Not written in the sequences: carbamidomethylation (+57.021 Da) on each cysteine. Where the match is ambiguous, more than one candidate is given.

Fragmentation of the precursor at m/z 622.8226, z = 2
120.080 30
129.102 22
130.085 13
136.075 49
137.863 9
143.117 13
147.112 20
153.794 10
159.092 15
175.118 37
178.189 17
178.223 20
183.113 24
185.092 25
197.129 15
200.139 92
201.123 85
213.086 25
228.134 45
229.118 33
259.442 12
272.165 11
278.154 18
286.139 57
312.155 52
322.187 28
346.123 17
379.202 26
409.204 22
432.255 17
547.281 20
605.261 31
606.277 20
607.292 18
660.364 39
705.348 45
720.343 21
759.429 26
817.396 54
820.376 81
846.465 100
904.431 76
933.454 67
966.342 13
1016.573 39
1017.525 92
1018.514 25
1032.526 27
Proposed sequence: NIISPPWDFR
How sure: 0.99
Modified residues: none
Elemental formula: C59H85N15O15
Calculated mass: 1243.6350 Da
Precursor error: -3.5 ppm
Share of listed intensity explained: 32%
Protein match: Cell division cycle protein 16 homolog (CDC16, Q13042)
Position in protein: 557-566
Precursor neutral mass: 1243.631 Da
Order not fixed by the main ion series: N1-I2, P6-D8
Labelled peaks: 120.080 is F immonium, 159.092 is W immonium, 175.118 is y1+, 200.139 is a2+, 228.134 is b2+, 322.187 is y2+, 409.204 is y6++, 606.277 is y4-NH3+, 720.343 is y5+, 817.396 is y6+, 904.431 is y7+, 1017.525 is y8+

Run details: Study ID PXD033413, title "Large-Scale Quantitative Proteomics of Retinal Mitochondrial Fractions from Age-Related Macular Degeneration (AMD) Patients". This one is from Homo sapiens. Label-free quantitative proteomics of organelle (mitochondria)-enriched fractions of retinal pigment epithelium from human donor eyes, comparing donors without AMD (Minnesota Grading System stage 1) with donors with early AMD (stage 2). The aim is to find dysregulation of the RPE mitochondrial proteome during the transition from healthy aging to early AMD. Sample details: material: retinal pigment epithelium, organelle-enriched fraction; clinical group: early AMD (Minnesota Grading System stage 2). Digestion protease: trypsin. The peptides were measured on Orbitrap Fusion Lumos.